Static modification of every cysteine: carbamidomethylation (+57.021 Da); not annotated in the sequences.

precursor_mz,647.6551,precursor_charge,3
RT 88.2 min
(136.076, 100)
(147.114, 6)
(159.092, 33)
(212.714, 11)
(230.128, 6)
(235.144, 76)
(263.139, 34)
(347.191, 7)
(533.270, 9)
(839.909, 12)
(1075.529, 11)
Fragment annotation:
136.08: Imm-Y
147.11: y_1
159.09: Imm-W
235.14: a_2
263.14: b_2
347.19: y_3
533.27: y_4
839.91: y_16++
Best hit: VYAFGDRTGDALAAWAEK
ID confidence: 0.60
Alternatives: other (confidence 0.40)

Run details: Organism(s): Microbacterium sp. The sample: strain: Viu2A. Peptides were produced with trypsin as the protease. Acquisition was done on Q Exactive HF.